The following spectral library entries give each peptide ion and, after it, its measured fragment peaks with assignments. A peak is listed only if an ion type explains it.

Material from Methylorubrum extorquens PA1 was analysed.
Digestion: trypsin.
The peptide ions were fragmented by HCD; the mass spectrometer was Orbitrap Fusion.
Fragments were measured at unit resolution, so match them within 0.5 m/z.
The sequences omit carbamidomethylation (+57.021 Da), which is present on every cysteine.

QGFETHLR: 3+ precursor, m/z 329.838
110.20:17 [Imm-H] 120.15:100 [Imm-F] 168.02:29 [b2-H2O] 175.07:52 [y1] 213.07:47 [y3++]
263.72:23 [y4++] 288.16:71 [y2] 315.12:10 [b3-H2O] 319.28:41 [y5-H2O++] 408.23:4 [y3-NH3]
425.24:30 [y3] 426.22:9 [y3 13C] 526.36:28 [y4] 527.44:8 [y4 13C] 637.35:6 [y5-H2O]
655.34:16 [y5]
Estimated confidence: firm

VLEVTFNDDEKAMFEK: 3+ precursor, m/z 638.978
120.17:12 [Imm-F] 129.16:11 [y1-H2O] 147.18:11 [y1] 185.12:100 [a2] 213.05:44 [b2]
221.13:10 [b4++] 258.13:4 [y2-H2O] 276.20:4 [y2] 314.11:4 [a3] 342.19:15 [b3]
423.19:16 [y3] 441.37:7 [b4] 556.74:6 [y9++] 607.42:5 [y5-H2O] 614.04:32 [y10++]
625.29:13 [y5] 687.65:33 [y11++] 738.16:83 [y12++] 787.56:35 [y13++] 852.23:43 [y14++]
882.48:5 [y7] 997.62:9 [y8] 1226.48:6 [y10] 1373.76:8 [y11] 1374.79:5 [y11 13C]
Estimated confidence: firm

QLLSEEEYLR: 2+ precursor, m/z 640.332
175.13:13 [y1] 214.13:19 [a2] 224.17:14 [b2-H2O] 242.21:15 [b2] 288.17:9 [y2]
337.26:9 [b3-H2O] 338.23:12 [b3-NH3] 571.27:14 [b5] 580.33:14 [y4] 631.39:100 [parent-H2O++]
709.50:37 [y5] 821.46:9 [y6-NH3] 838.71:21 [y6] 925.54:42 [y7] 926.50:12 [y7 13C]
1038.63:28 [y8] 1039.61:7 [y8 13C]
Estimated confidence: firm